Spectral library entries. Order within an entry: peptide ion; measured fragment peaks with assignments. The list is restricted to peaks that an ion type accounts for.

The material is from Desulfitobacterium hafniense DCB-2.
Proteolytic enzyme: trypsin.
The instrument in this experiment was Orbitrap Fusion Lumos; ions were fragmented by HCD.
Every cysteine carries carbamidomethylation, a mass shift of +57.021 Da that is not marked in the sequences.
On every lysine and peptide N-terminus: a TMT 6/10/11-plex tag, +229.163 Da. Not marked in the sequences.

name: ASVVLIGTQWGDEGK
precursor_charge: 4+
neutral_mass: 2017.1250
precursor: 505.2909
mass, int, assignment
101.071, 17, imm Q
102.055, 13, imm E
159.092, 63, imm W
212.104, 11, TQ-H2O internal
230.115, 16, TQ internal
230.171, 391, whole tag
272.669, 11, y3-H2O^2+
301.209, 12, b1
330.181, 15, y4-H2O^2+
376.277, 580, y1
388.241, 72, b2
433.299, 150, y2
459.315, 59, a3
469.299, 20, b3-H2O
487.310, 999, b3
544.332, 29, y3-H2O
558.385, 18, a4
562.342, 60, y3
586.379, 232, b4
677.369, 40, y4
699.463, 144, b5
734.391, 81, y5
812.547, 14, b6
920.471, 41, y6
Confidence: 0.99